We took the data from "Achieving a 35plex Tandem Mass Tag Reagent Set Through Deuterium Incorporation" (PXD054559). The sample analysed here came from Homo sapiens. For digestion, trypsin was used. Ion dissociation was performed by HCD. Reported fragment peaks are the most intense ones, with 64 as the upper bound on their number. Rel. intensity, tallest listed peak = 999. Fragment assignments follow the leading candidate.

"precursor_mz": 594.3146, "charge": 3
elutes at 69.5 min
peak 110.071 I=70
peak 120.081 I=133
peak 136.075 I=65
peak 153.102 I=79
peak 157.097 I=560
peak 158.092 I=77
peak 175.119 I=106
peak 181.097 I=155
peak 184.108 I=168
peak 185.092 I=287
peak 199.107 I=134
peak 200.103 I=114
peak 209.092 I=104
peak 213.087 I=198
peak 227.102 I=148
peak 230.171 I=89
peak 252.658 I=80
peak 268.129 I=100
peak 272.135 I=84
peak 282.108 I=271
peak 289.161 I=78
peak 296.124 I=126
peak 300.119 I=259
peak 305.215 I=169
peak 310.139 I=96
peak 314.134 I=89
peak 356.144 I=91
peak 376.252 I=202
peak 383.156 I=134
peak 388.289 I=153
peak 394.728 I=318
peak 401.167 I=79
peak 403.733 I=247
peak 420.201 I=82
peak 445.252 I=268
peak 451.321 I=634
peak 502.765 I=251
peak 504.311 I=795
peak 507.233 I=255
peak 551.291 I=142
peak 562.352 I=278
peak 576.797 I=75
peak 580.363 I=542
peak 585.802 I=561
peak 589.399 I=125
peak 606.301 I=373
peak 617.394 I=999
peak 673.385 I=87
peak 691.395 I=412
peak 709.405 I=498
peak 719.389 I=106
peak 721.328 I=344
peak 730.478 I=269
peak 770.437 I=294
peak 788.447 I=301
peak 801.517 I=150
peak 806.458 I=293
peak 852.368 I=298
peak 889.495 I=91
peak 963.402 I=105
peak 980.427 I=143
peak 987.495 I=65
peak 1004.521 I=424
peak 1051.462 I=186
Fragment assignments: 175.12 [y1 +R], 289.16 [y3 +GG], 420.20 [y4 +M], 507.23 [y5 +S], 606.30 [y6 +V], 721.33 [y7 +D], 852.37 [y8 +M], 980.43 [y9 +Q], 1051.46 [y10 +A], 376.25 [b1 +(+304.21)-A], 504.31 [b2 +Q], 617.39 [b3 +L], 730.48 [b4 +L], 801.52 [b5 +A], 158.09 [y1-NH3], 272.14 [y3-NH3], 963.40 [y9-NH3], 589.40 [a3], 305.22 [cleaved tag]
Interpretation: (+304.21)-AQLLAQMDVSMGGR
Est. probability: 99%
Could also be: -
Modified residues: a TMTpro tag on the N-terminus
Molecular formula: C68[13C]7H130N20[15N]2O23S2
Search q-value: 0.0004
Protein: ATP-dependent zinc metalloprotease YME1L1 (YME1L1, Q96TA2)